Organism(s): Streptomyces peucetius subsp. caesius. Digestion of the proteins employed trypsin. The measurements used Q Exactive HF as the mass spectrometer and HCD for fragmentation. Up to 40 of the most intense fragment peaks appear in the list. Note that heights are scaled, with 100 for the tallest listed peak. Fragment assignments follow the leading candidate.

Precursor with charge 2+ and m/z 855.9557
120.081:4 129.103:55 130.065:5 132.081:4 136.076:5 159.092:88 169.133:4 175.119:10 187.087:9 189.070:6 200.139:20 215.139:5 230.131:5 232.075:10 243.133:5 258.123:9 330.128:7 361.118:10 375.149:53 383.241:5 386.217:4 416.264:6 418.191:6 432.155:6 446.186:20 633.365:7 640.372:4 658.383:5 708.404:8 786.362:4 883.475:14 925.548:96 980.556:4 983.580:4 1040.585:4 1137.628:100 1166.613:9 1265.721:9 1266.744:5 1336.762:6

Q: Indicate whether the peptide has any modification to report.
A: Negative.

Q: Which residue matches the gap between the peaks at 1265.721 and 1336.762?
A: gap=71.041; residue=alanine (A); residue mass=71.037

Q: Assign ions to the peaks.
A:
ion	m/z
y1	175.119
y3	416.264
y5	658.383
y8	925.548
y10	1137.628
y11	1265.721
y11^2	633.365
y12	1336.762
b2	189.070
b3	375.149
b4	446.186
b7	786.362
b11	1166.613
y5-18	640.372
a4	418.191
int(AK)	200.139
int(LE-28)	215.139
int(WA-28)	230.131
int(LE)	243.133
int(WA)	258.123
int(WAK)	386.217
imm(W)	159.092

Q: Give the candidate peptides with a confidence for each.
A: GMWAKPDPAVLEQLR (prob. 99%)